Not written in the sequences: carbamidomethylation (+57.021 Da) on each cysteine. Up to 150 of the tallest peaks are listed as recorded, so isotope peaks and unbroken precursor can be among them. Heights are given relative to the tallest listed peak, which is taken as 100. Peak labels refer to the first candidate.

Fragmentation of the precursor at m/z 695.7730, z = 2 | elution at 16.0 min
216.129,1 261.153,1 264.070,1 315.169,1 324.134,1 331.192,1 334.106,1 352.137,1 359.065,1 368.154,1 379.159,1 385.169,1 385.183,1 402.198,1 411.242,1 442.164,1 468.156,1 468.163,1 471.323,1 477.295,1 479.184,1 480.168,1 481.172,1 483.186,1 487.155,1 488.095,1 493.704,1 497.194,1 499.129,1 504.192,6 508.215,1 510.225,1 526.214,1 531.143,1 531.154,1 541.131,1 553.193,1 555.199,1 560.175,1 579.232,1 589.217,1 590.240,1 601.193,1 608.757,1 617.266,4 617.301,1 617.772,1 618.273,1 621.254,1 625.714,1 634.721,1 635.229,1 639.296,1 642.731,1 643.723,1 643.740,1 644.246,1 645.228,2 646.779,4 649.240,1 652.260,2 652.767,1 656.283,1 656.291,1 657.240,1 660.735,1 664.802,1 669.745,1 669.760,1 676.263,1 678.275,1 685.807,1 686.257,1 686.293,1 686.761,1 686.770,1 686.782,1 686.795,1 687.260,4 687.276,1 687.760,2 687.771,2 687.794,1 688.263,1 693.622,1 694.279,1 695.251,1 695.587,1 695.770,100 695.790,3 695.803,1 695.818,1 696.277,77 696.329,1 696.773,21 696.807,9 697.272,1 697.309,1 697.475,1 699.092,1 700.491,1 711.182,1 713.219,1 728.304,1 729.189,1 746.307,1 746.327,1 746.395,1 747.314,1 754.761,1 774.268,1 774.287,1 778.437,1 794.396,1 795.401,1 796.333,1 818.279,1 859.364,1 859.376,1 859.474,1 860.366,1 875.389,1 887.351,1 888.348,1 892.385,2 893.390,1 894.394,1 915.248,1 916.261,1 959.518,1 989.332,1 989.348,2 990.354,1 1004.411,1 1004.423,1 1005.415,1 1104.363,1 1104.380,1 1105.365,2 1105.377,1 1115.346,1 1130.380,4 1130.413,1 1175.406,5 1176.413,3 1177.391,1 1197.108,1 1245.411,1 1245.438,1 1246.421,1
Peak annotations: y2 at 261.153, y3 at 504.192, y4 at 617.266, y5 at 746.307, y6 at 989.348, y7 at 1104.363, y8 at 1175.406, y9²⁺ at 652.260, b2 at 216.129, b4 at 402.198, b5 at 645.228, b6 at 774.268, b7 at 887.351, b8 at 1130.380, y3-NH3 at 487.155, y5-H2O at 728.304, b4-NH3 at 385.169, parent-H3PO4²⁺ at 646.779, parent-H2O²⁺ at 686.770, parent-NH3²⁺ at 687.260, parent²⁺ at 695.770, int DY[Phospho]EL at 601.193, int Y[Phospho]ELY[Phospho] at 729.189, y4 13C at 618.273, y9²⁺ 13C at 652.767, parent-NH3²⁺ 13C at 687.760, parent-NH3²⁺ 13C2 at 688.263, y5 13C at 747.314, y6 13C at 990.354, y7 13C at 1105.365, y8 13C at 1176.413
Putative IDs:
- SKADY[Phospho]ELY[Phospho]NK, 0.99
Explained intensity: 43%
Bond coverage: 8 of 9
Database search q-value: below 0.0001
Protein match: Ubiquitin carboxyl-terminal hydrolase 1 (USP1, O94782)
Observed mass: 1389.531 Da

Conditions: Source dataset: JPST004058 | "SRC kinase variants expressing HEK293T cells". The analysed material came from Homo sapiens. Conditions of this sample: strain: HEK293T; material: cell lysate; extract: TiO2 phosphopeptide enrichment. Protease used: trypsin.